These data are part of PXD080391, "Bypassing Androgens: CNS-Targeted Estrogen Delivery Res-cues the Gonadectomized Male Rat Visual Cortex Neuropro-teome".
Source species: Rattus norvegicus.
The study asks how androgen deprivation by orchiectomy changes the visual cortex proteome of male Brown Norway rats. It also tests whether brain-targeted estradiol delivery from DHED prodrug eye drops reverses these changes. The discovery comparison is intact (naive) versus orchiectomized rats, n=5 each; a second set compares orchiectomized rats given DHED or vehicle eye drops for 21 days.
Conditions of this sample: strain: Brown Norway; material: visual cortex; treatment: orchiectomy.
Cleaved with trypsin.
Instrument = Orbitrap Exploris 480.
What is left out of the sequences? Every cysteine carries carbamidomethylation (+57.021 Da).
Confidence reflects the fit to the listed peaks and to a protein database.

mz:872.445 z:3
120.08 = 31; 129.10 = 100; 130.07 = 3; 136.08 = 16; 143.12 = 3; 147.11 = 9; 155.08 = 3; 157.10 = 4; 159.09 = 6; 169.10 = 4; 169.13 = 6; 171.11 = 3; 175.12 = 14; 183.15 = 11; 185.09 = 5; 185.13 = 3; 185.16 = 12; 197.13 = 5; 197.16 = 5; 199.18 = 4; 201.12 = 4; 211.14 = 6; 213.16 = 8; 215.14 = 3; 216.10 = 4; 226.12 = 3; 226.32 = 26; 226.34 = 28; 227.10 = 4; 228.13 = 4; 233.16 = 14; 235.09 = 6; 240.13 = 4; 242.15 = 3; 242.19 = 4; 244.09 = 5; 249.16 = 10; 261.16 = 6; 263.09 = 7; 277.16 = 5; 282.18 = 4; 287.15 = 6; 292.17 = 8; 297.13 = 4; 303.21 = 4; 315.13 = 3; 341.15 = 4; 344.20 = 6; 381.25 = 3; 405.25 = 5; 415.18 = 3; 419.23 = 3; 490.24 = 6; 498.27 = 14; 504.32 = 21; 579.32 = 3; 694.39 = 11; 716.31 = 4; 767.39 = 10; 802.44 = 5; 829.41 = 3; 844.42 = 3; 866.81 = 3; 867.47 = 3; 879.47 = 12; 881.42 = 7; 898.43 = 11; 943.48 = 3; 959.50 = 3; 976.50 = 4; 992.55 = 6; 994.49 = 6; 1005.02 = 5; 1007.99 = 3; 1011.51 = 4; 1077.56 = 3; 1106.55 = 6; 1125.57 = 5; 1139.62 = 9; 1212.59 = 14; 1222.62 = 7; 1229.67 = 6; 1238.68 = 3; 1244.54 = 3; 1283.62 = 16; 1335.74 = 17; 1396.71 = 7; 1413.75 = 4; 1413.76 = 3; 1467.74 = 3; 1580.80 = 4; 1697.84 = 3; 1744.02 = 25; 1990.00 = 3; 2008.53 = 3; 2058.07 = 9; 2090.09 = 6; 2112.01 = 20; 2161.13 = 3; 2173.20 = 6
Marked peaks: [(175.12, "y1"), (303.21, "y2"), (579.32, "y4"), (767.39, "y6"), (898.43, "y7"), (1011.51, "y8"), (1212.59, "y10"), (1283.62, "y11"), (1396.71, "y12"), (1467.74, "y13"), (1697.84, "y15"), (1007.99, "y18(2+)"), (2112.01, "y19"), (277.16, "b2"), (405.25, "b3"), (504.32, "b4"), (994.49, "y8-NH3"), (249.16, "a2"), (415.18, "int PSTE"), (120.08, "F immonium"), (136.08, "Y immonium")]
Match: IYKVPSTETEALASNLMGMFEKR
Assignment confidence: 99%
Modified residues: none
Formula: C115H187N29O36S2
Calculated mass: 2614.3135 Da
Protein: Rab GDP dissociation inhibitor alpha (Gdi1, P50398)
Organism: Rattus norvegicus
Neutral mass: 2614.313 Da
Residues whose order the peaks leave open: I1-Y2, S6-E8, T9-E10, S14-N15, G18-M19, F20-E21
Likely co-fragmented peptide: MMFPVFLGQPVPPER (2+), giving b2 263.09, y4 498.27, y6 694.39, y8 879.47, y9 992.55, y10 1139.62, y11 1238.68, y12 1335.74